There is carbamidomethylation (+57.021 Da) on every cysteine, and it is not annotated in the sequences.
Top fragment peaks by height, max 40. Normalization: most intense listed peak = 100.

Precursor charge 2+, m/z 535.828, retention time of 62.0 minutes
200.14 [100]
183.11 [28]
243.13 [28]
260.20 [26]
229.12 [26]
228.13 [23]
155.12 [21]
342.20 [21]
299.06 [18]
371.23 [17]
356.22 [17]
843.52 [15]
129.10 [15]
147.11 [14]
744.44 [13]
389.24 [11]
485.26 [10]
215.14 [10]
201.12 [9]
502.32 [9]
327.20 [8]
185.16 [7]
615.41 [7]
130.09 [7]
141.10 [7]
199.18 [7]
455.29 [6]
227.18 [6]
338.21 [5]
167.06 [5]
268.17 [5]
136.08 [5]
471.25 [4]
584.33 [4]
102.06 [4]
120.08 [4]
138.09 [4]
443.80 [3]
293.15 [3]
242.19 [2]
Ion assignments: 147.11 is y1 +K, 260.20 is y2 +L, 389.24 is y3 +E, 502.32 is y4 +I, 615.41 is y5 +I, 744.44 is y6 +E, 843.52 is y7 +V, 228.13 is b2 +NL, 327.20 is b3 +V, 129.10 is y1-H2O, 130.09 is y1-NH3, 242.19 is y2-H2O, 371.23 is y3-H2O, 200.14 is a2, 199.18 is int II-CO, 201.12 is int VE-CO, 215.14 is int EI-CO, 227.18 is int II, 229.12 is int VE, 243.13 is int EI, 338.21 is int EII-H2O, 342.20 is int LVE, 356.22 is int EII, 455.29 is int LVEI, 485.26 is int EIIE, 102.06 is imm E
Likeliest peptide: NLVEIIELK
Assignment confidence: almost certain, 99%
Other contenders: none found
Chemical formula: C49H87N11O15 | Calculated mass: 1069.6383 Da | Matched intensity: 78% | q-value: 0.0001 | Protein match: CTP synthase (pyrG, A0A0B7GX09) | Position in protein: 489-497 | Residues whose order the peaks leave open: N1-L2

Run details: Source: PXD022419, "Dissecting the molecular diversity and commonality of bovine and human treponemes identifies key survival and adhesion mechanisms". The proteins underwent trypsin digestion. Instrument: Q Exactive.